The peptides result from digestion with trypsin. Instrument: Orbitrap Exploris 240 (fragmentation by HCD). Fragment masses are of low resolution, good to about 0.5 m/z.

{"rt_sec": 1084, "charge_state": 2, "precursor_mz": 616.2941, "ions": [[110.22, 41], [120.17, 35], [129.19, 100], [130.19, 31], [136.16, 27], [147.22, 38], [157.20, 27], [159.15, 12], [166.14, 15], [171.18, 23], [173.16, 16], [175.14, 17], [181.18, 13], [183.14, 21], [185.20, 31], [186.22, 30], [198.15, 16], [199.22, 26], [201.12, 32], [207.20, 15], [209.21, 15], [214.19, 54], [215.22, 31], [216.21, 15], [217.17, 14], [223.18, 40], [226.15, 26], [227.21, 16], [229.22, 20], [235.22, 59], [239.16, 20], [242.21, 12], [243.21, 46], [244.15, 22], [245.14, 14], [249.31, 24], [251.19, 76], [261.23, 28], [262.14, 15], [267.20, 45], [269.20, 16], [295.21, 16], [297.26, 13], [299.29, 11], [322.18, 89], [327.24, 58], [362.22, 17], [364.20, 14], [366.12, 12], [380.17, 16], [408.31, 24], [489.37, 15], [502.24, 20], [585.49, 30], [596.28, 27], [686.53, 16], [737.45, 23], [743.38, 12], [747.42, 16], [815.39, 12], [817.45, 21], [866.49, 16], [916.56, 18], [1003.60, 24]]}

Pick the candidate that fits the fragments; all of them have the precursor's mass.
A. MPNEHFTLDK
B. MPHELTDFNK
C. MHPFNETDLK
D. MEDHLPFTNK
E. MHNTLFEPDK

B fits best.

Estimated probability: 0.99
What each peak is:
110.22  H immonium
120.17  F immonium
129.19  y1-H2O+
147.22  y1+
201.12  a2+
229.22  b2+
243.21  y2-H2O+
261.23  y2+
366.12  b3+
408.31  y3+
502.24  y8++
737.45  y6+
866.49  y7+
1003.60  y8+